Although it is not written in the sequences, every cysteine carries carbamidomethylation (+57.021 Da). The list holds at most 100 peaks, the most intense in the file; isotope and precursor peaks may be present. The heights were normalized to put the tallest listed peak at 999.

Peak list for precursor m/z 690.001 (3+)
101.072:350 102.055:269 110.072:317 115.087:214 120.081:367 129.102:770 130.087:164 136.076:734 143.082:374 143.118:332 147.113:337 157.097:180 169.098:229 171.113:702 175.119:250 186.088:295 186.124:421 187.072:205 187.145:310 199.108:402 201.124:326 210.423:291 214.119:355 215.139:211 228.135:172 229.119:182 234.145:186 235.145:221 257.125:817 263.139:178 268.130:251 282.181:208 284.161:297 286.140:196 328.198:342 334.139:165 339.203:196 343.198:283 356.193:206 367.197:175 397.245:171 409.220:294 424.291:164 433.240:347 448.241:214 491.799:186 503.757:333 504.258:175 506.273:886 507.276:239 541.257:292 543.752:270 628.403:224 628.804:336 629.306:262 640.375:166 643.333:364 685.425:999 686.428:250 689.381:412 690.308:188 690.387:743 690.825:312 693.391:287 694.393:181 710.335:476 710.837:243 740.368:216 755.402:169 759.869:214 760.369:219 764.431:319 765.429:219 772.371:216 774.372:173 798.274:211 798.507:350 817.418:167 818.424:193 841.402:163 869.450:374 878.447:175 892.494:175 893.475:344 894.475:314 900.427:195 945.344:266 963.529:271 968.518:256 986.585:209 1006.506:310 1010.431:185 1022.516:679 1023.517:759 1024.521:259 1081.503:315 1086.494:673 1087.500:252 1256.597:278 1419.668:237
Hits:
  TPSTYVYGIGEQEHPSFR	near certain, 99%
Modifications: none
Share of listed intensity explained: 32%
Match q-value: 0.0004
Protein match: alpha-glucosidase (LOC116290000, A0A6P8HB32)
Protein positions: 187-204
Labelled peaks:
- 175.119: y1
- 409.220: y3
- 506.273: y4
- 643.333: y5
- 772.371: y6
- 900.427: y7
- 1086.494: y9
- 543.752: y9^2+
- 1256.597: y11
- 628.804: y11^2+
- 1419.668: y12
- 710.335: y12^2+
- 759.869: y13^2+
- 841.402: y14^2+
- 199.108: b2
- 286.140: b3
- 268.130: b3-H2O
- 171.113: a2
- 228.135: GIG internal
- 101.072: Q immonium
- 102.055: E immonium
- 110.072: H immonium
- 120.081: F immonium
- 136.076: Y immonium
- 507.276: y4 isotope
- 629.306: y11^2+ isotope
- 710.837: y12^2+ isotope
- 760.369: y13^2+ isotope
- 1087.500: y9 isotope

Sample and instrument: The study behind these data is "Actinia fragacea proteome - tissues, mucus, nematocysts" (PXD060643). The sample originates from Actinia fragacea. Sample conditions: extract: SDT buffer protein extract, trypsin digest. The proteins were cleaved with trypsin. Run on Q Exactive HF, fragmented with HCD.